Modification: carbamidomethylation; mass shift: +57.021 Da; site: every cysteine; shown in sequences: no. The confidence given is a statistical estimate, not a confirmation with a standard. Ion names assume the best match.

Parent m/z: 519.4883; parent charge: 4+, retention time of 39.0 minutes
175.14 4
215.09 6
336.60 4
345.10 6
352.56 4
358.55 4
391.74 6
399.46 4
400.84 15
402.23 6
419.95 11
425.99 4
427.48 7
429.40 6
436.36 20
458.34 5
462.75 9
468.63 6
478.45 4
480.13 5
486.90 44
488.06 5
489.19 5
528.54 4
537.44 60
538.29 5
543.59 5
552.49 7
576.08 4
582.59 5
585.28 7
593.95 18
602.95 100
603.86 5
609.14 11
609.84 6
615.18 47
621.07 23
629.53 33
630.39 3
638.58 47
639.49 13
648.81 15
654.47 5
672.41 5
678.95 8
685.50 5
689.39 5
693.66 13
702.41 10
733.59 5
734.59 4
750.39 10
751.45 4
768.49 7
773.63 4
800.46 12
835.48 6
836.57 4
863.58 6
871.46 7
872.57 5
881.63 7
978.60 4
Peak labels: 175.14 y1; 585.28 y5; 486.90 y9++; 537.44 y10++; 602.95 y11++; 638.58 y12++; 702.41 y13++; 881.63 y16++; 621.07 y17+++; 215.09 b2; 429.40 b4; 672.41 b6; 800.46 b7; 400.84 b7++; 871.46 b8; 436.36 b8++; 593.95 y11-H2O++; 629.53 y12-H2O++; 462.75 y13-H2O+++; 615.18 y17-H2O+++; 648.81 y18-H2O+++; 693.66 y13-H2O++ or y13-NH3++
Best match: LTVDDQQAMTGQMAGDHTR, probability 0.99
PTMs: none
Monoisotopic mass: 2073.9208 Da
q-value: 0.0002

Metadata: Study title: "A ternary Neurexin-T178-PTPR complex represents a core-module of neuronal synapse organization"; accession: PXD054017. Species listed for the study: Mus musculus and Rattus norvegicus. Brain or neuron membrane fractions solubilized in CL-91, affinity-purified, run briefly on SDS-PAGE, lanes cut in two sections, in-gel trypsin digest; nanoLC C18, acetic acid/acetonitrile gradient, Orbitrap Elite (CID top10) or Q Exactive HF-X (HCD top25), positive mode. Proteolysis was carried out with trypsin. Ion dissociation was performed by CID. Low-resolution MS/MS; allow 0.5 m/z on fragment masses.